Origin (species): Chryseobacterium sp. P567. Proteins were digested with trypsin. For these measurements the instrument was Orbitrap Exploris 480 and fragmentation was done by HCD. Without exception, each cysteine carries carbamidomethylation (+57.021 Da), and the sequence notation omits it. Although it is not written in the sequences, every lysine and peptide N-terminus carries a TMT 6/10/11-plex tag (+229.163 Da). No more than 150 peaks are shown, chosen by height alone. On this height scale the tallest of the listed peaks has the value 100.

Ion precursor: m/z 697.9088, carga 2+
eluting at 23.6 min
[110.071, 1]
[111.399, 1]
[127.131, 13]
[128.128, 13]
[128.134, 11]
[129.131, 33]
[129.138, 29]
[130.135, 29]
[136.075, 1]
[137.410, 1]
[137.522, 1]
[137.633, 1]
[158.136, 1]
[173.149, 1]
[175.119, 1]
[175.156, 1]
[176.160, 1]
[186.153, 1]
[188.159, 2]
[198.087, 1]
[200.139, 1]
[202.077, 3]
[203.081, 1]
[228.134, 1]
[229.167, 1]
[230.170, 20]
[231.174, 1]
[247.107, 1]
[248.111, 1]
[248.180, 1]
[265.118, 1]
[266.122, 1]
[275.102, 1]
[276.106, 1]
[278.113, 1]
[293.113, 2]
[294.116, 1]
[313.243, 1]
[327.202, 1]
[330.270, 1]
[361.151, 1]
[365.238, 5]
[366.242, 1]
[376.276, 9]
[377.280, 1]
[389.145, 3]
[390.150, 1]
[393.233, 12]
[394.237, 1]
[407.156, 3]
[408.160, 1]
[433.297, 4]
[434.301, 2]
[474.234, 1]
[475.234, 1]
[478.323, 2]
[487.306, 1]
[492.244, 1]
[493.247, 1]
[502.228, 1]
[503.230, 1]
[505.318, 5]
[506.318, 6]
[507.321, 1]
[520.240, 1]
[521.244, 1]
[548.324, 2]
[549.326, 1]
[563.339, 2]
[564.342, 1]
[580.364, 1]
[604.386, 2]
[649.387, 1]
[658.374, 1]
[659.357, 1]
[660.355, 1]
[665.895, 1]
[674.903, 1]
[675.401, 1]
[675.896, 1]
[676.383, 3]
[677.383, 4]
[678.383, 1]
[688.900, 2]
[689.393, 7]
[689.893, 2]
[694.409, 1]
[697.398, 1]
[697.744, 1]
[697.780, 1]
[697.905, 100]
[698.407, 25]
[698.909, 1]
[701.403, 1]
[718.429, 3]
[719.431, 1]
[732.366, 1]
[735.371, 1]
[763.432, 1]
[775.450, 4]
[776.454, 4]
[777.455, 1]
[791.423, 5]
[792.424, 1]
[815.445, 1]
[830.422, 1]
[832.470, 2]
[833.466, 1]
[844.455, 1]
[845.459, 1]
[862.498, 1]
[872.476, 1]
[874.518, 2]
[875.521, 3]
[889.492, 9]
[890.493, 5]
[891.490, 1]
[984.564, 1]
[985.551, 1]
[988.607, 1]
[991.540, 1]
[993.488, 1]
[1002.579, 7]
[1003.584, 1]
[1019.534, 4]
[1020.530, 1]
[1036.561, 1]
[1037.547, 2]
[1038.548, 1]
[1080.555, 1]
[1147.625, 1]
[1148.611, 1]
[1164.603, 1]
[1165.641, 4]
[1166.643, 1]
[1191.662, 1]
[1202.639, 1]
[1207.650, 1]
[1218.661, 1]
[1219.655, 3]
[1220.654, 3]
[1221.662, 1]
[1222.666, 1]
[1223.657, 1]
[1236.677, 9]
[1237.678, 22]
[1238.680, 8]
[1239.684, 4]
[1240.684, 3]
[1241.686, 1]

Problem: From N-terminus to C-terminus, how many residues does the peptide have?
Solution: Residue count: 8.

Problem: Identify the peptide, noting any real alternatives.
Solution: YLGNNVEK [very high, 99%]

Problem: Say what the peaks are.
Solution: 376.276 [y1] | 505.318 [y2] | 604.386 [y3] | 718.429 [y4] | 832.470 [y5] | 889.492 [y6] | 1002.579 [y7] | 393.233 [b1] | 506.318 [b2] | 563.339 [b3] | 677.383 [b4] | 791.423 [b5] | 1019.534 [b7] | 487.306 [y2-18] | 701.403 [y4-17] | 815.445 [y5-17] | 984.564 [y7-18] | 985.551 [y7-17] | 872.476 [b6-18] | 365.238 [a1] | 478.323 [a2] | 649.387 [a4] | 763.432 [a5] | 991.540 [a7] | 688.900 [parent-18^2+] | 689.393 [parent-17^2+] | 697.905 [parent^2+] | 136.075 [immonium Y] | 230.170 [tag ion] | 127.131 [tag reporter] | 128.128 [tag reporter] | 128.134 [tag reporter] | 129.131 [tag reporter] | 129.138 [tag reporter] | 130.135 [tag reporter] | 231.174 [tag ion 13C] | 366.242 [a1 13C] | 377.280 [y1 13C] | 394.237 [b1 13C] | 507.321 [b2 13C] | 564.342 [b3 13C] | 678.383 [b4 13C] | 689.893 [parent-17^2+ 13C] | 698.407 [parent^2+ 13C] | 698.909 [parent^2+ 13C2] | 719.431 [y4 13C] | 792.424 [b5 13C] | 833.466 [y5 13C] | 890.493 [y6 13C] | 891.490 [y6 13C2] | 1003.584 [y7 13C] | 1020.530 [b7 13C]

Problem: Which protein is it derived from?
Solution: Endolytic murein transglycosylase (mltG, A0A411DM23, Chryseobacterium indologenes), residues 27 to 34.

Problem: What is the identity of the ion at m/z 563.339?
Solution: mz=563.339; ion=b3; description=the first 3 residues (YLG), charge 1+